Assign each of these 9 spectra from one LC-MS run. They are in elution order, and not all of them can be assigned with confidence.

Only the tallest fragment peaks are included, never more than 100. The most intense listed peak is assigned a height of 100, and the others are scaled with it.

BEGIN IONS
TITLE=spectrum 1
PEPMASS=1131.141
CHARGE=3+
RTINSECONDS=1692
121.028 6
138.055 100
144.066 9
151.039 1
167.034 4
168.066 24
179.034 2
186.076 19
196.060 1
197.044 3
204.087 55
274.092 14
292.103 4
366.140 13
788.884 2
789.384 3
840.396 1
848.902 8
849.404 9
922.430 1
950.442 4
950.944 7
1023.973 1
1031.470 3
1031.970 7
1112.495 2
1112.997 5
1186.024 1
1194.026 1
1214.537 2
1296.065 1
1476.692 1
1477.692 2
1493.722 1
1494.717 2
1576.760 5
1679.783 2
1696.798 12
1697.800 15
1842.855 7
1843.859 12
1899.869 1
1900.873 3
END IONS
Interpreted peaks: no ion series assigned
Candidate: no confident match

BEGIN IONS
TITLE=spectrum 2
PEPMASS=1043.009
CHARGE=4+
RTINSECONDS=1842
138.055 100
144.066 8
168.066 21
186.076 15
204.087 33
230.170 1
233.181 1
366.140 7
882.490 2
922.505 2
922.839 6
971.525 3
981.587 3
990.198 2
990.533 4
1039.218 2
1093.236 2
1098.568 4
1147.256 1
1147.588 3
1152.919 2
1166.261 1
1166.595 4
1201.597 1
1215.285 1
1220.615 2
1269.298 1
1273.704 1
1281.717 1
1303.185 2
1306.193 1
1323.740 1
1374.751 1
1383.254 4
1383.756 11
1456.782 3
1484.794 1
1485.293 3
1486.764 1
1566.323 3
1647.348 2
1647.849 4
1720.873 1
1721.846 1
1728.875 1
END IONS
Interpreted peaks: no ion series assigned
Candidate: unknown

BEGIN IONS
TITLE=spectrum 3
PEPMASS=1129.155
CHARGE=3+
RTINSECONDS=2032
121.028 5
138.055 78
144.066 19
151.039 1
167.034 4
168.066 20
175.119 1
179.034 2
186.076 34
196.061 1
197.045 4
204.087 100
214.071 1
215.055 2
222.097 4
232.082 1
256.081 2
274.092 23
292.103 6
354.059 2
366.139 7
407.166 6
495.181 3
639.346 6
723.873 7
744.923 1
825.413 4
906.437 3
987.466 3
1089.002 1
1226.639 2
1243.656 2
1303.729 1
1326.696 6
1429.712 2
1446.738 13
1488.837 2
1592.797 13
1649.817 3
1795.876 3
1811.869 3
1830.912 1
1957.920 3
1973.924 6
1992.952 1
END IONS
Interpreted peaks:
204.087 HexNAc
138.055 HexNAc fragment
186.076 HexNAc-H2O
274.092 NeuAc-H2O
168.066 HexNAc-2H2O
144.066 HexNAc fragment
1592.797 Y1+Fuc
1446.738 Y1
723.873 Y1^2+
366.139 HexHexNAc
292.103 NeuAc
639.346 y5
1973.924 Y4
825.413 Y2^2+
1649.817 Y2
906.437 Y3^2+
1795.876 Y2+Fuc
1811.869 Y3
987.466 Y4^2+
1243.656 Y0
175.119 y1
Candidate: (tmtpro)-AN(HexNAc6Hex3Fuc1NeuAc1)DTSYIR
Estimated confidence: 90%
Lower-ranked matches: nothing close
PTMs: a TMTpro tag on the N-terminus and an N-glycan of composition HexNAc6Hex3Fuc1NeuAc1 on N2 | Matched intensity: 86%

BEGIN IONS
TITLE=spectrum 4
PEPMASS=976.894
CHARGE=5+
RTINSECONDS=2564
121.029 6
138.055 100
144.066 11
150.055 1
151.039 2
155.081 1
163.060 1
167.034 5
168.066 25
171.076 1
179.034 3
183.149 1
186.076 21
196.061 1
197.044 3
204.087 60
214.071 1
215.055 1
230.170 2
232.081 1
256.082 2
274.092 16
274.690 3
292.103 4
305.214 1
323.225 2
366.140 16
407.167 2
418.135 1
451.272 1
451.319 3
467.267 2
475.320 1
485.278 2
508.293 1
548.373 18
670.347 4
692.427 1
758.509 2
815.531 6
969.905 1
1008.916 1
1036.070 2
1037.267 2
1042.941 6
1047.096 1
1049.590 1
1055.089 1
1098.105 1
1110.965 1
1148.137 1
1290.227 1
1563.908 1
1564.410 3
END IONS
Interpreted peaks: no ion series assigned
Candidate: no peptide assigned

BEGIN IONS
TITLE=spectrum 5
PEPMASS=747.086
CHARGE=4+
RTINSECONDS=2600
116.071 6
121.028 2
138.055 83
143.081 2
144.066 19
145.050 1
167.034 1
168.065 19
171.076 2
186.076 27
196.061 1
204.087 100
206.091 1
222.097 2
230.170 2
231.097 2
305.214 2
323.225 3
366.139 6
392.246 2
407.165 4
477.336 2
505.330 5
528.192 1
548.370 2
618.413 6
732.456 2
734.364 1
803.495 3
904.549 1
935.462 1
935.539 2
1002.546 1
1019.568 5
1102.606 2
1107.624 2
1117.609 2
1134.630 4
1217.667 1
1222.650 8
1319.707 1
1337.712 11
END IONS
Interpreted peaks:
204.087 HexNAc
138.055 HexNAc fragment
186.076 HexNAc-H2O
168.065 HexNAc-2H2O
144.066 HexNAc fragment
1337.712 Y1
116.071 y1
366.139 HexHexNAc
618.413 b3
505.330 b2
1019.568 b7
1134.630 Y0
803.495 b5
392.246 b1
305.214 intact tag
231.097 y2
477.336 a2
732.456 b4
1002.546 b7-NH3
528.192 Hex2HexNAc
904.549 b6
Candidate: (tmtpro)-SIINATDP, glycosylated (about 1851 Da of glycan, composition uncertain)
Estimated confidence: 90%
Lower-ranked matches: nothing close

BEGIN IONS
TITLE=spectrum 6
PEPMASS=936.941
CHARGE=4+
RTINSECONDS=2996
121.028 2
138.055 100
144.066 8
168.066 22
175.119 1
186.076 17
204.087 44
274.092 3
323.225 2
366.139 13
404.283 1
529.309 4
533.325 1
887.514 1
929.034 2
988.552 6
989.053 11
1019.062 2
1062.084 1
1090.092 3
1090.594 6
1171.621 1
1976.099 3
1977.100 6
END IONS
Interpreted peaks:
138.055 HexNAc fragment
204.087 HexNAc
168.066 HexNAc-2H2O
186.076 HexNAc-H2O
366.139 HexHexNAc
989.053 Y1^2+ iso1
144.066 HexNAc fragment
1977.100 Y1 iso1
988.552 Y1^2+
1090.594 Y2^2+ iso1
529.309 y5
1976.099 Y1
1090.092 Y2^2+
175.119 y1
404.283 b1
533.325 b2
Candidate: (tmtpro)-VEAAQNLTLPGSLR plus an N-glycan near 1972 Da; its composition is open
Estimated confidence: 90%
Lower-ranked matches: nothing close

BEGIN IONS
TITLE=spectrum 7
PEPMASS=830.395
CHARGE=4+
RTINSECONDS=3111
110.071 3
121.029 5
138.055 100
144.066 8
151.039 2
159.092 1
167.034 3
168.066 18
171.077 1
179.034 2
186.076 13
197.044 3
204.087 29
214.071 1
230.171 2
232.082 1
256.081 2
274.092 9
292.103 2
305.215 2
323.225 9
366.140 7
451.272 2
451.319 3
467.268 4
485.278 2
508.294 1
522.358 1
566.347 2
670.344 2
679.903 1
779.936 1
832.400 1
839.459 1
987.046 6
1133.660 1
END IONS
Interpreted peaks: no ion series assigned
Candidate: not identified

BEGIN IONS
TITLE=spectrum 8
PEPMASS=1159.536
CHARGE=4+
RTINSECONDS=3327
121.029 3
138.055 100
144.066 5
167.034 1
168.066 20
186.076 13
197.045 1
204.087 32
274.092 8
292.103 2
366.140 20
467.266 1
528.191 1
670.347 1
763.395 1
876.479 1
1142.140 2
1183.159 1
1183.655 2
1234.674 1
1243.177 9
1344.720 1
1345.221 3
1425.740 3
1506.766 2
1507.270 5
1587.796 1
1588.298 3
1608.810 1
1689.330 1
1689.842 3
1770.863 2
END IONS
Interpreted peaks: no ion series assigned
Candidate: not identified

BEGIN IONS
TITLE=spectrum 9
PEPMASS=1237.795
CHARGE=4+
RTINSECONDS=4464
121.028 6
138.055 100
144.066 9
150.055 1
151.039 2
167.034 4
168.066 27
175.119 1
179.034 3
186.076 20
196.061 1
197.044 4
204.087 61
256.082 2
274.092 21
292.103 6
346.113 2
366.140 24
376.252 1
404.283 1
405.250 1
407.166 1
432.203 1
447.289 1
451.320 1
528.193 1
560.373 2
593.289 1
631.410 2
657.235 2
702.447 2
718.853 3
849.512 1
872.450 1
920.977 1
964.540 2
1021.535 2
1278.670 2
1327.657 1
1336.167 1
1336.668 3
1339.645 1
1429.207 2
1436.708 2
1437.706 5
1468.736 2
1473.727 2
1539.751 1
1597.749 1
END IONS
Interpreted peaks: no ion series assigned
Candidate: no peptide assigned

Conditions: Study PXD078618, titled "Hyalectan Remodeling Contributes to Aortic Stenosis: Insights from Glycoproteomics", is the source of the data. Taxon: Homo sapiens. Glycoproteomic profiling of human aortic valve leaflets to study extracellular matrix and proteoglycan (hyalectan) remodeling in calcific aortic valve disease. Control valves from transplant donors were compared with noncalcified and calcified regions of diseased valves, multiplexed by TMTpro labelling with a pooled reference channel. Recorded for this sample: material: aortic valve leaflet; extract: guanidine HCl extract, glycopeptide enriched (HILIC-Z); multiplexed groups: control valve, noncalcified and calcified regions of diseased valve, pooled reference. Digestion protease: trypsin. The mass spectrometer used was Orbitrap Ascend, with HCD as the fragmentation method.